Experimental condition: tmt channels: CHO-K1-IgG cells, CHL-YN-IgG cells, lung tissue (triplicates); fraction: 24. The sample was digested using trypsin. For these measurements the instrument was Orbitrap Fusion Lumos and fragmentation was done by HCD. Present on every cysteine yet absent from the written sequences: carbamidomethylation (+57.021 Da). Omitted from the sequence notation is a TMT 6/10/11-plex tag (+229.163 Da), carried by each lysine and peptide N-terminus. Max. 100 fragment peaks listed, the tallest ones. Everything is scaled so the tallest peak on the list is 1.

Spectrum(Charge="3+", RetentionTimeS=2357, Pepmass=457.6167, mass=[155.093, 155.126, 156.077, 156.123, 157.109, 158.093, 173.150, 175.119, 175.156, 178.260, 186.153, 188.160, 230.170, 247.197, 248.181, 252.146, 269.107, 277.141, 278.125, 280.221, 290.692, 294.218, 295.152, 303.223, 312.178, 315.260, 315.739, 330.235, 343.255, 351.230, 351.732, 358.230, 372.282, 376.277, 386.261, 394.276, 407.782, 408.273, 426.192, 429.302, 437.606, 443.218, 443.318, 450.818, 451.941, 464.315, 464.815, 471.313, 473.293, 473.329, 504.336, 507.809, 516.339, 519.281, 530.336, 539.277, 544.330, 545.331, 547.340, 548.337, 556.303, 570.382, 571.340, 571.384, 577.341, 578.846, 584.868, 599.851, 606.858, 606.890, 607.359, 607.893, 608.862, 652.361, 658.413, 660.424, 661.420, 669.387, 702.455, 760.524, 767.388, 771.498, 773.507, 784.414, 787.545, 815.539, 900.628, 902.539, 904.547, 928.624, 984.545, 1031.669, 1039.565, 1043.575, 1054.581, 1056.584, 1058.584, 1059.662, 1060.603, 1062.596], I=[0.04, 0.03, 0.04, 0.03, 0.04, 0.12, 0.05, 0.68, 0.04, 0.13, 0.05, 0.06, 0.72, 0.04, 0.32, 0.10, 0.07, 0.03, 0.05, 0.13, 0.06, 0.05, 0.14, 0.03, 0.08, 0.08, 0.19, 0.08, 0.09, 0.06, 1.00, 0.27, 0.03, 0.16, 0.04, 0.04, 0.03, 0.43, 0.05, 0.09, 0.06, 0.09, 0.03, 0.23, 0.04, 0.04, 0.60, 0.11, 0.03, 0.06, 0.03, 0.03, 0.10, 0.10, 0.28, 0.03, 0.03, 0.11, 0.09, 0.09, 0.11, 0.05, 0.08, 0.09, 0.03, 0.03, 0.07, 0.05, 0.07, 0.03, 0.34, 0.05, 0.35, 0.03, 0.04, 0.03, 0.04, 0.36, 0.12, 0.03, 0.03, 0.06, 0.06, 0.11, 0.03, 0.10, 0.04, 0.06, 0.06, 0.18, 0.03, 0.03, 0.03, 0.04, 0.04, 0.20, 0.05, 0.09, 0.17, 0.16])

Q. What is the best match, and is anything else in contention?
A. KDILMHR (very strong, 99%)

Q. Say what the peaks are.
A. 175.119 y1+; 312.178 y2+; 443.218 y3+; 556.303 y4+; 669.387 y5+; 784.414 y6+; 294.218 b1++; 702.455 b2+; 351.732 b2++; 815.539 b3+; 408.273 b3++; 928.624 b4+; 464.815 b4++; 1059.662 b5+; 530.336 b5++; 157.109 y1-H2O+; 158.093 y1-NH3+; 295.152 y2-NH3+; 426.192 y3-NH3+; 539.277 y4-NH3+; 652.361 y5-NH3+; 767.388 y6-NH3+; 787.545 a3+; 900.628 a4+; 1031.669 a5+; 451.941 prec-NH3+++; 269.107 MH internal; 230.170 whole tag